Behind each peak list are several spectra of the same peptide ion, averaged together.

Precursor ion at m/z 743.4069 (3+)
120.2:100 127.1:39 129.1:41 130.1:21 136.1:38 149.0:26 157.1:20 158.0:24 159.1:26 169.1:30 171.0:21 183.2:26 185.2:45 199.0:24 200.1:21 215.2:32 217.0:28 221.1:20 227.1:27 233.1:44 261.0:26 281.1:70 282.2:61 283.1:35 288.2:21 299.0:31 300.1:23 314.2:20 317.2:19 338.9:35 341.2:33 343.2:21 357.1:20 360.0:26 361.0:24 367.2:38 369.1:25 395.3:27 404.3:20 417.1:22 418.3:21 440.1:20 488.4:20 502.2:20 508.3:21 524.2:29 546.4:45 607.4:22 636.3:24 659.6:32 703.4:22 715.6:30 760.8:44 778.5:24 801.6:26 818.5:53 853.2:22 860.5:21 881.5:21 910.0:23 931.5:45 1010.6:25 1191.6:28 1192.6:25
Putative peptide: LAPLAIELSEPYIDGDLTVAK
Assignment confidence: 99%
Formula: C102H166N22O33 | Theoretical neutral mass: 2227.1988 Da | Cleavages seen: 9 of 20
Labelled peaks:
ion	m/z
y1-H2O	129.1
imm. Y	136.1
a2	157.1
y3++	159.1
b2	185.2
y3	317.2
b4	395.3
y4	418.3
y7	703.4
y14++	760.8
y8	818.5
y9	931.5
y11	1191.6
y11 13C	1192.6

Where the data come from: Material from Zea mays was analysed. Fragmentation: HCD. Expect fragment mass errors of up to 0.5 m/z.